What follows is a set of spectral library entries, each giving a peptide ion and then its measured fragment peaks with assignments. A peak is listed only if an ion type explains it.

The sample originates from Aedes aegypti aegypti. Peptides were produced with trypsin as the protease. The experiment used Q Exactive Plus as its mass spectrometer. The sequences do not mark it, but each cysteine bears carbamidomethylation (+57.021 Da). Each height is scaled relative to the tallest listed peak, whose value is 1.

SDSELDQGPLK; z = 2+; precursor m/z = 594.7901
[770.440, 1.000] y7;[203.066, 0.864] b2;[657.355, 0.837] y6;[986.514, 0.597] y9;[147.113, 0.532] y1;[129.102, 0.528] y1-H2O;[414.271, 0.507] y4;[175.071, 0.498] a2
[542.328, 0.344] y5;[525.302, 0.333] y5-NH3;[899.482, 0.286] y8;[272.087, 0.268] b3-H2O;[102.055, 0.268] immonium E;[130.086, 0.266] y1-NH3;[401.129, 0.264] b4-H2O;[290.098, 0.239] b3
[357.249, 0.232] y3;[101.071, 0.172] immonium Q;[419.139, 0.131] b4;[881.474, 0.120] y8-H2O
Estimated confidence: almost certain

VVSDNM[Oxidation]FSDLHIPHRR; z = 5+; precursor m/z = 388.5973
[120.081, 1.000] immonium F;[171.149, 0.807] a2;[565.811, 0.746] y9^2+;[464.782, 0.644] y7^2+;[283.169, 0.595] y4^2+;[522.296, 0.506] y8^2+;[175.119, 0.436] y1;[339.711, 0.408] y5^2+
[408.240, 0.390] y6^2+;[310.190, 0.384] y7^3+;[110.072, 0.363] immonium H;[565.331, 0.363] y4;[199.144, 0.290] b2;[272.496, 0.287] y6^3+;[639.345, 0.269] y10^2+;[251.150, 0.187] int LH
[203.066, 0.163] int SD;[175.071, 0.161] int SD-CO;[377.544, 0.156] y9^3+;[223.155, 0.133] int LH-CO;[515.247, 0.084] b5;[391.220, 0.082] int PHR;[366.177, 0.082] int DLH;[556.806, 0.075] y9-H2O^2+
[453.209, 0.075] int SDLH;[274.656, 0.068] y4-NH3^2+;[159.112, 0.061] int VS-CO;[317.109, 0.056] int SDN;[187.107, 0.053] int VS;[112.087, 0.053] immonium R-NH3;[383.189, 0.051] b4-H2O
Estimated confidence: almost certain